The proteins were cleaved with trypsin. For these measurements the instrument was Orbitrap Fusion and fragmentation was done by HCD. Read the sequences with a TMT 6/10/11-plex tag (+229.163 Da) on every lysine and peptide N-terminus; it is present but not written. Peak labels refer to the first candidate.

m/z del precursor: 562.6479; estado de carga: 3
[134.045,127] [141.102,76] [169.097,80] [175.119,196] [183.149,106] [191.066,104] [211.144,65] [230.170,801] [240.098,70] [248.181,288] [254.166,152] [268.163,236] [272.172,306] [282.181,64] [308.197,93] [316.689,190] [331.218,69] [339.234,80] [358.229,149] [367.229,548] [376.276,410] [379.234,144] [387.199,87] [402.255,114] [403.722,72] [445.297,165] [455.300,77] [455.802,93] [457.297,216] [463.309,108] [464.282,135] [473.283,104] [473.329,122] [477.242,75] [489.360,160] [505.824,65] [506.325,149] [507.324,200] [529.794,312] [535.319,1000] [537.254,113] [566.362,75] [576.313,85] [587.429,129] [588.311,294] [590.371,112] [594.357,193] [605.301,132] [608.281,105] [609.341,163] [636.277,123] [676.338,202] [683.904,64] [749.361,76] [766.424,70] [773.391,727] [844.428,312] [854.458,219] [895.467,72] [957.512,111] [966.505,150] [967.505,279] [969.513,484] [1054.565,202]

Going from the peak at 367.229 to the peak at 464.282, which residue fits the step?
Gap of 97.053 observed, consistent with residue mass 97.053 for proline (P).

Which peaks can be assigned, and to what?
175.119 y1 +R
477.242 y4 +TNS
605.301 y5 +Q
676.338 y6 +A
773.391 y7 +P
387.199 y7(2+)
844.428 y8 +A
957.512 y9 +I
1054.565 y10 +P
576.313 y11(2+) +P
367.229 b1 +H
464.282 b2 +P
535.319 b3 +A
268.163 b3(2+)
316.689 b4(2+) +P
339.234 a1
507.324 a3
282.181 int. PIA
308.197 int. PPI
379.234 int. APPI
230.170 cleaved tag

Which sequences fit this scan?
HPAPPIAPAQTNSR
Conf.: 99%

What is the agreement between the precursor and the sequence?
The error is +0.4 ppm relative to the theoretical m/z of 562.6477.

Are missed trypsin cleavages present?
No, none.

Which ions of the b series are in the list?
b1, b2, b3 and b4.

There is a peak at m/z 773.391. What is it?
For m/z 773.391, the assignment is y7: the last 7 residues (PAQTNSR), charge 1+.